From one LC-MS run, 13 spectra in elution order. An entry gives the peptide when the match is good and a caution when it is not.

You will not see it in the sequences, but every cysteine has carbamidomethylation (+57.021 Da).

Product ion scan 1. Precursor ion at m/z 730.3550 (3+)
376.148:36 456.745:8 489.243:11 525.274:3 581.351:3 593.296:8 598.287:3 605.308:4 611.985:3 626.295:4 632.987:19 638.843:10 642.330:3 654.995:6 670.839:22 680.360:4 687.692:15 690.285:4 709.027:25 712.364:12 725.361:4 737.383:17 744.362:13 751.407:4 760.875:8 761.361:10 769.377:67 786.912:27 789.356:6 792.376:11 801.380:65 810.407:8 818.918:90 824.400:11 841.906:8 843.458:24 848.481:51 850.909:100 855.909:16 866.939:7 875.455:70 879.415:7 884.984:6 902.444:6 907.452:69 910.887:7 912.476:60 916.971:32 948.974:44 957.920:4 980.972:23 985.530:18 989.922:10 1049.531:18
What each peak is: b3 at 376.148, b4 at 489.243, y5 at 581.351, y16^3+ at 605.308, y13^2+ at 744.362, y14-18^2+ at 792.376, y14^2+ at 801.380, y15-18^2+ at 841.906, y15^2+ at 850.909, y16^2+ at 907.452, y17-64^2+ at 948.974, y17^2+ at 980.972
Suggested sequence: DLM[+15.9949]IVNMGPHHPSM[+31.9898]HGVLR
Reliability: speculative
Also possible: DLM[+15.9949]IVNM[+31.9898]GPHHPSMHGVLR, speculative
Same sequence; the site is what is uncertain.

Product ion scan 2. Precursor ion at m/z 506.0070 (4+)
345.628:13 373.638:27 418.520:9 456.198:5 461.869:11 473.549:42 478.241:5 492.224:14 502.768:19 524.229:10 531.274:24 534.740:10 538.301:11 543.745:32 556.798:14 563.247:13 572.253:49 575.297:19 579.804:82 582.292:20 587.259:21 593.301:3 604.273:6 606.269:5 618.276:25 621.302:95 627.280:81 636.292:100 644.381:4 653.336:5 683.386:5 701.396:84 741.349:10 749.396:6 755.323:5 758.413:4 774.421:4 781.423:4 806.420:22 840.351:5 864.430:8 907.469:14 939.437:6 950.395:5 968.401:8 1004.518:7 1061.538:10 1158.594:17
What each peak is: y9^2+ at 502.768, y10^2+ at 531.274, int(PGPTGK) at 538.301, y11^2+ at 579.804, y16^3+ at 582.292, y5-17 at 604.273, y5 at 621.302, y6 at 749.396, y7 at 806.420, y16-17^2+ at 864.430, y8 at 907.469, y9 at 1004.518, y10 at 1061.538, y11 at 1158.594
Suggested sequence: YIDDLKDPGPTGKPYS[+27.9949]AR
Reliability: speculative
Also possible: none

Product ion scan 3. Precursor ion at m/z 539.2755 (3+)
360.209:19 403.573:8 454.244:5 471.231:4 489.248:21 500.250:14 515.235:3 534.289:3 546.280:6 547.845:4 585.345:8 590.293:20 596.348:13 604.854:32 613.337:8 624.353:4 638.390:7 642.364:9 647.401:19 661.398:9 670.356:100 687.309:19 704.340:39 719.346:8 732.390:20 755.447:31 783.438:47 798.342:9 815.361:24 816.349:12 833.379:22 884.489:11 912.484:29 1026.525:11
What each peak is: y4-18 at 471.231, y4 at 489.248, b4 at 500.250, y5 at 590.293, b5 at 613.337, a6 at 642.364, b6 at 670.356, y6-17 at 687.309, y6 at 704.340, a7 at 755.447, b7 at 783.438, y7-18 at 815.361, y7-17 at 816.349, y7 at 833.379, a8 at 884.489, b8 at 912.484, b9 at 1026.525
Suggested sequence: RLDS[+27.9949]IGLENTEANR
Reliability: tentative
Also possible: [+27.9949]-RLDSIGLENTEANR, tentative
Same sequence; the site is what is uncertain.

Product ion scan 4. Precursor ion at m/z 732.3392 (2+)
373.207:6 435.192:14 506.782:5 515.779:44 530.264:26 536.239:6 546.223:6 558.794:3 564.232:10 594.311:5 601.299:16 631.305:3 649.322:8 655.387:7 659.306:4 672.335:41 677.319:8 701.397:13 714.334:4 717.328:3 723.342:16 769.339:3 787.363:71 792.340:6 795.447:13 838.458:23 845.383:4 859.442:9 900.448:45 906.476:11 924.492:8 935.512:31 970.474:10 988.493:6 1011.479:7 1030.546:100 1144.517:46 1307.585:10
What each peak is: b3 at 435.192, y4 at 530.264, a4 at 536.239, b4-18 at 546.223, b4 at 564.232, y5 at 601.299, a5 at 649.322, b5-18 at 659.306, y6 at 672.335, b5 at 677.319, precursor-18^2+ at 723.342, y7 at 787.363, b6 at 792.340, b7-18 at 845.383, y8 at 900.448, y9-18 at 1011.479, y10 at 1144.517, y11 at 1307.585
Suggested sequence: K[+27.9949]YDEIDAAPEER
Reliability: fair
Also possible: [+27.9949]-KYDEIDAAPEER, speculative
Same sequence; the site is what is uncertain.

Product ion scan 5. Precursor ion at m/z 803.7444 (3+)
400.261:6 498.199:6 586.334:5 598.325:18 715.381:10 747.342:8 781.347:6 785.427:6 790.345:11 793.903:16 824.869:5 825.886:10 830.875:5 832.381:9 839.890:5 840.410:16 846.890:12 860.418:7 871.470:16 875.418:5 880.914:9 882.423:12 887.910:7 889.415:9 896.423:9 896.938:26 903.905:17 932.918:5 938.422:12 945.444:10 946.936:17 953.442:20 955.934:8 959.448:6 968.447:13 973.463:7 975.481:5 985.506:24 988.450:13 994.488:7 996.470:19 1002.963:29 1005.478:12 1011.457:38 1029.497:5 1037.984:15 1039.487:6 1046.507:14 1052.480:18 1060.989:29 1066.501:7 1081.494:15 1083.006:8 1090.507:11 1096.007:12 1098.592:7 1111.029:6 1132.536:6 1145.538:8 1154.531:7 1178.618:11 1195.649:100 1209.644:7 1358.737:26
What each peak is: y3 at 400.261, b6-18 at 498.199, y5 at 586.334, y11^2+ at 598.325, y6 at 715.381, y8 at 871.470, b10-18 at 896.423, y9 at 985.506, b22^2+ at 1083.006, y10 at 1098.592, y11-17 at 1178.618, y11 at 1195.649
Suggested sequence: ENGTGGVLGEEGLPLNGVEADRPK at M+1
Reliability: good
Also possible: none
Modified residues: none
Intensity explained: 26%
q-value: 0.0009

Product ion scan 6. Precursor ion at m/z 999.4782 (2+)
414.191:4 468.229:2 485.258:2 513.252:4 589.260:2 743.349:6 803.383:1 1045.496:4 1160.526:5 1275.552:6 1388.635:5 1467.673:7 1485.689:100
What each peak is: y5 at 589.260, y13^2+ at 743.349, y9 at 1045.496, y10 at 1160.526, y11 at 1275.552, y12 at 1388.635, y13-18 at 1467.673, y13 at 1485.689
Suggested sequence: ADLNVPLDDNQTITD[-18.0106]DTR
Reliability: speculative
Also possible: ADLNVPLDDNQTITDD[-18.0106]TR, speculative
Same sequence; the site is what is uncertain.

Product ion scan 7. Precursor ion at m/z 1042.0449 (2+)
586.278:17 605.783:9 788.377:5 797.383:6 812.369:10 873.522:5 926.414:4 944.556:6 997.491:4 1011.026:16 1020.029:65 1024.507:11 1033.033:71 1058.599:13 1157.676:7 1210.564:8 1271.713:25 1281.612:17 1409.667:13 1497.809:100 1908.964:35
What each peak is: b5 at 586.278, b11^2+ at 605.783, b15-18^2+ at 797.383, b7 at 812.369, y8 at 873.522, b8 at 926.414, y9 at 944.556, precursor-18^2+ at 1033.033, y10 at 1058.599, y11 at 1157.676, b11 at 1210.564, y12 at 1271.713, b12 at 1281.612, b13 at 1409.667, y14 at 1497.809, b18 at 1908.964
Suggested sequence: [+27.9949]-TWGGRPENVNAAQTTLLAR
Reliability: fair
Also possible: T[+27.9949]WGGRPENVNAAQTTLLAR, speculative
Same sequence; the site is what is uncertain.

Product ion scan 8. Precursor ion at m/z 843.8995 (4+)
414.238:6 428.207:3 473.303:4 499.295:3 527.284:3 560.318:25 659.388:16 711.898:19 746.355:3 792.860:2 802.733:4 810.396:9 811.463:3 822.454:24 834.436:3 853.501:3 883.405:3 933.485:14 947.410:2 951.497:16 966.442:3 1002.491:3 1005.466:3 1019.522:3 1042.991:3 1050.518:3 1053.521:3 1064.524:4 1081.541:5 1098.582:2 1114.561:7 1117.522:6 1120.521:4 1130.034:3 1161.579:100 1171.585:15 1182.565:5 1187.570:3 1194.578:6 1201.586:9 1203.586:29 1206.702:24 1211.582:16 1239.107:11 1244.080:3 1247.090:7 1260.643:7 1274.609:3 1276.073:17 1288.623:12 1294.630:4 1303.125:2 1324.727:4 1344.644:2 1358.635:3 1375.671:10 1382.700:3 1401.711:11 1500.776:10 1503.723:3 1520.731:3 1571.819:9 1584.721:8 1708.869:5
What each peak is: y5 at 560.318, y6 at 659.388, y22^3+ at 802.733, y7 at 822.454, y8-18 at 933.485, y8 at 951.497, b20^2+ at 1042.991, y20^2+ at 1081.541, y9 at 1114.561, y22-64^2+ at 1171.585, y22-18^2+ at 1194.578, y10 at 1201.586, y22^2+ at 1203.586, y23^2+ at 1239.107, b24^2+ at 1276.073, y11 at 1288.623, y24-17^2+ at 1294.630, y24^2+ at 1303.125, y12 at 1401.711, y13 at 1500.776, y14 at 1571.819, y15 at 1708.869
Suggested sequence: GM[+31.9898]VDSVFQAPM[+15.9949]GTGTHHAVLSSYEYVSQGLR
Reliability: fair
Also possible: GM[+31.9898]VDSVFQAP[+15.9949]MGTGTHHAVLSSYEYVSQGLR, speculative
Same sequence; the site is what is uncertain.

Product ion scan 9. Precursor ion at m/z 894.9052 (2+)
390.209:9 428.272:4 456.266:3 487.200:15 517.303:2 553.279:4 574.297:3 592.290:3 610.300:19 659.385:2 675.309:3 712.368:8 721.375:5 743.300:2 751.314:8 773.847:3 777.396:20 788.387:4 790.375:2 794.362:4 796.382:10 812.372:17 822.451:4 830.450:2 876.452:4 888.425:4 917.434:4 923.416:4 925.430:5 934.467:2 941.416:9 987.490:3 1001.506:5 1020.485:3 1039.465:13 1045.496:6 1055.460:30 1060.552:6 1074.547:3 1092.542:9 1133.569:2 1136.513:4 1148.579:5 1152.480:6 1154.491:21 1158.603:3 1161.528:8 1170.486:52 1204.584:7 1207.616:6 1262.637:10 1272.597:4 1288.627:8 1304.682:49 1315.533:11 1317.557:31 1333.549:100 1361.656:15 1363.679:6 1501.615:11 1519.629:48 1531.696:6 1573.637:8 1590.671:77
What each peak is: y3 at 390.209, b4 at 456.266, y4 at 553.279, y5-18 at 592.290, y5 at 610.300, y11-18^2+ at 751.314, y6-18 at 794.362, y6 at 812.372, y7 at 941.416, y8 at 1055.460, y9-18 at 1152.480, y9 at 1170.486, y10-18 at 1315.533, y10 at 1333.549, y11-18 at 1501.615, y11 at 1519.629, y12-17 at 1573.637, y12 at 1590.671
Suggested sequence: VVAWYDNEW[+15.9949]GYSQR
Reliability: fair
Also possible: none

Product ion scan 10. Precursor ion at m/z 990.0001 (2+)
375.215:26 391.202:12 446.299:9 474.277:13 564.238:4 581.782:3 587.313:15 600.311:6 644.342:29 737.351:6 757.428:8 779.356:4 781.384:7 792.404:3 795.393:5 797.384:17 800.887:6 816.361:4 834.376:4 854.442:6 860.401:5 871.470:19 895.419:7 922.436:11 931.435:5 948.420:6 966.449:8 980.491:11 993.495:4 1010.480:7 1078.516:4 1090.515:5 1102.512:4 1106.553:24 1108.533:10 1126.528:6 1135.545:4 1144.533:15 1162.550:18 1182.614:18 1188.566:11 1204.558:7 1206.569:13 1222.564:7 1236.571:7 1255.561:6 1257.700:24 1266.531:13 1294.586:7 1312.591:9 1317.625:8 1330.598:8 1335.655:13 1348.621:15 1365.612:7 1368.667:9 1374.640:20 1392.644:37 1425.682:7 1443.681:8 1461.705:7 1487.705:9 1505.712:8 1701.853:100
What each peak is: y3 at 391.202, b4 at 474.277, y5 at 587.313, y6 at 644.342, y7 at 757.428, b7-18 at 779.356, b7 at 797.384, y8-17 at 854.442, y8 at 871.470, b9 at 993.495, b10-18 at 1090.515, b10 at 1108.533, y11 at 1182.614, b11-18 at 1204.558, b11 at 1222.564, b12-18 at 1317.625, b12 at 1335.655, b13-18 at 1374.640, y13 at 1392.644, y14-18 at 1487.705, y14 at 1505.712
Suggested sequence: IFNVLGEPVDNLGPVDTR plus an aluminium ion in place of three protons (+23.958 Da), site not determined
Reliability: tentative
Also possible: none

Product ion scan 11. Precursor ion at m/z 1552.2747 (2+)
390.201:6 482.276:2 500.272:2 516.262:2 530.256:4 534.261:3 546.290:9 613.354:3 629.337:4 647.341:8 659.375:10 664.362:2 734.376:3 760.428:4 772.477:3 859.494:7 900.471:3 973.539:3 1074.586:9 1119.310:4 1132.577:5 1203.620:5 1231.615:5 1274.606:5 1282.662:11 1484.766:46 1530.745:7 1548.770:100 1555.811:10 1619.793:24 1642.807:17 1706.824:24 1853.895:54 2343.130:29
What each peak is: y3 at 390.201, b5-18 at 530.256, y5 at 546.290, b6-18 at 629.337, b6 at 647.341, y6 at 659.375, b7 at 760.428, y8 at 859.494, y9 at 973.539, y10 at 1074.586, y11 at 1203.620, b12-18 at 1231.615, y14-64 at 1484.766, y14-18 at 1530.745, y14 at 1548.770, y15-64 at 1555.811, y15 at 1619.793, y16 at 1706.824, y17 at 1853.895, y22 at 2343.130
Suggested sequence: LAFSEVLSSDTVFSAPM[+15.9949]TETNSLLGVDQK at M+1
Reliability: fair
Also possible: LAFSEVLSSDTVFSAP[+15.9949]MTETNSLLGVDQK at M+1, speculative
Same sequence; the site is what is uncertain.

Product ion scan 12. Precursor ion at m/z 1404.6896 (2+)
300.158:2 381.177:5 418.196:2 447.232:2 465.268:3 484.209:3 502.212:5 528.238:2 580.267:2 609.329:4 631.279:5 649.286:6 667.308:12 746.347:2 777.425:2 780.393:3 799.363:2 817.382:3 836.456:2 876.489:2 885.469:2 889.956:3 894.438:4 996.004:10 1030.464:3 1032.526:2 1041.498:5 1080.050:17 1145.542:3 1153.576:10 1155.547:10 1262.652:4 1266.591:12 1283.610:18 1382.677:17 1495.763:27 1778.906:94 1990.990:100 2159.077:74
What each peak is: int(LGE) at 300.158, int(PAPD) at 381.177, b5-18 at 484.209, b5 at 502.212, y5 at 580.267, int(PDPSVL) at 609.329, b6-18 at 631.279, b6 at 649.286, y6 at 667.308, b7 at 746.347, y7 at 780.393, b8-18 at 799.363, b8 at 817.382, y16^2+ at 889.956, y8 at 894.438, y18^2+ at 996.004, y9 at 1041.498, y20^2+ at 1080.050, y21^2+ at 1153.576, y10 at 1155.547, y11-17 at 1266.591, y11 at 1283.610, y12 at 1382.677, y13 at 1495.763, y16 at 1778.906, y18 at 1990.990, y20 at 2159.077
Suggested sequence: SDLGEFPAPDPSVLVQNFNISDFNGK at M+1
Reliability: firm
Also possible: none
Modified residues: none
Intensity explained: 94%
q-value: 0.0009

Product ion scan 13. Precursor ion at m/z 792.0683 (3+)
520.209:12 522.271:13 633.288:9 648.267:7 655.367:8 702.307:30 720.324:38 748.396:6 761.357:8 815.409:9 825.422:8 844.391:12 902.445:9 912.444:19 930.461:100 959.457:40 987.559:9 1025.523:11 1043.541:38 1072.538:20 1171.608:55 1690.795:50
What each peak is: int(FEQD) at 520.209, b6 at 633.288, b7-18 at 702.307, b7 at 720.324, b9-18 at 912.444, b9 at 930.461, b10-18 at 1025.523, b10 at 1043.541, b11 at 1171.608, b15 at 1690.795
Suggested sequence: TPTADFSPILQFEQDPVQILD
Reliability: good
Also possible: none
Modified residues: none
Intensity explained: 71%
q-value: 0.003

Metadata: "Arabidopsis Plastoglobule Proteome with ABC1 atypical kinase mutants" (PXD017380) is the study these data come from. Sampled organism(s): Arabidopsis thaliana. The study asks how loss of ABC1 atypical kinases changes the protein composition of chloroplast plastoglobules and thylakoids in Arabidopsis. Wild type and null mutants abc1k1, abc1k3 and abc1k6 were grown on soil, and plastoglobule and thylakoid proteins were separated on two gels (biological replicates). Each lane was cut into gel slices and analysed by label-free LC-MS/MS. The proteins had been digested by trypsin. Analysis was carried out on Q Exactive.